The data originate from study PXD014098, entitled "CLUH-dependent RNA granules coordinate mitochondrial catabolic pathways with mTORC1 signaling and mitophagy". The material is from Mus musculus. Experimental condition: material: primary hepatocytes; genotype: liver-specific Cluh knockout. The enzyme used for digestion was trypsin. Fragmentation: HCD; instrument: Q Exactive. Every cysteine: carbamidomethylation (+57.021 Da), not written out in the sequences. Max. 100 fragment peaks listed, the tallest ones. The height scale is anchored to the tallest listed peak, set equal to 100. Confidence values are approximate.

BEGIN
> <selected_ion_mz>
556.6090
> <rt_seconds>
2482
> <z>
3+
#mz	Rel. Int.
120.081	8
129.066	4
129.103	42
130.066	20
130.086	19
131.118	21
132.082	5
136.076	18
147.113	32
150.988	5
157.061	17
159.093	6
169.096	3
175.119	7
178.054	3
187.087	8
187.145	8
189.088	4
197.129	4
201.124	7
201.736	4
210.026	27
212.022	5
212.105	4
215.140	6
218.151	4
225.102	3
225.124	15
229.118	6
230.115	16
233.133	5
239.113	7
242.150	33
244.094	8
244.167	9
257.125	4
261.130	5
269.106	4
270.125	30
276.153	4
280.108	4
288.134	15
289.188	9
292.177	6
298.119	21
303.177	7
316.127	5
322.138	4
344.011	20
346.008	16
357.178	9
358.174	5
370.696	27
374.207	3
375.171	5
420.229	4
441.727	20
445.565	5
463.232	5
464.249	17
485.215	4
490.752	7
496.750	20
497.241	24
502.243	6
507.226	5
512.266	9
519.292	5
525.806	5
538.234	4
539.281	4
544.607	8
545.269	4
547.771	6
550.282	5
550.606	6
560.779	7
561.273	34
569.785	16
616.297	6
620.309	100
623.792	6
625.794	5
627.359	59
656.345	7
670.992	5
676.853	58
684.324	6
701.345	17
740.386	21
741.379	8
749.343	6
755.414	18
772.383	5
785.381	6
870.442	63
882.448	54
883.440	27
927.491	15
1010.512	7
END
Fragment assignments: 147.113: y1; 276.153: y2; 519.292: y4; 656.345: y5; 785.381: y6; 882.448: y7; 441.727: y7(2+); 1010.512: y8; 569.785: y9(2+); 620.309: y10(2+); 676.853: y11(2+); 316.127: b2; 883.440: b7; 129.103: y1-H2O; 130.086: y1-NH3; 130.066: y2-NH3(2+); 496.750: y8-H2O(2+); 497.241: y8-NH3(2+); 560.779: y9-H2O(2+); 561.273: y9-NH3(2+); 298.119: b2-H2O; 288.134: a2; 550.606: precursor-H2O(3+); 358.174: internal-TQQ; 159.093: imm W
Candidates:
* EWLTQQPEHSREK [0.99]
Cleavages seen: 10 of 12
Protein match: ATP-dependent RNA helicase SUPV3L1, mitochondrial (Supv3l1, Q80YD1)
Location: 754-766
Species: Mus musculus
Observed mass: 1666.805 Da
Stretches of unproven order: E1-W2, S10-R11